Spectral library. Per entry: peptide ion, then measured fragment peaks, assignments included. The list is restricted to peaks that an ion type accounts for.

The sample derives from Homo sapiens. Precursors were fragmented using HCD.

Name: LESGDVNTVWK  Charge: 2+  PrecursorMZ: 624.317
102.055 <13.94> [immonium E] 129.102 <16.19> [y1-H2O]
130.086 <5.10> [y1-NH3] 145.060 <2.34> [SG internal]
147.113 <14.56> [y1] 159.092 <3.78> [immonium W]
199.071 <2.95> [ES-H2O internal] 215.139 <100.00> [a2]
216.098 <2.91> [NT internal] 217.082 <2.93> [ES internal]
243.134 <54.79> [b2] 260.088 <5.62> [SGD internal]
297.156 <3.07> [VNT-H2O internal] 312.157 <1.22> [b3-H2O]
315.168 <3.02> [VNT internal] 316.165 <2.72> [y2-NH3]
330.165 <3.87> [b3] 333.192 <26.17> [y2]
359.156 <2.78> [SGDV internal] 432.261 <6.48> [y3]
501.244 <2.02> [NTVW internal] 533.308 <7.78> [y4]
615.311 <4.33> [parent-H2O^2+] 630.329 <2.80> [y5-NH3]
647.351 <15.00> [y5] 746.420 <11.65> [y6]
861.448 <6.25> [y7] 918.467 <14.47> [y8]
987.486 <2.98> [y9-H2O] 988.473 <3.72> [y9-NH3]
1005.500 <75.29> [y9] 1116.521 <4.64> [y10-H2O]
1134.540 <9.42> [y10]
Confidence: near certain, 99%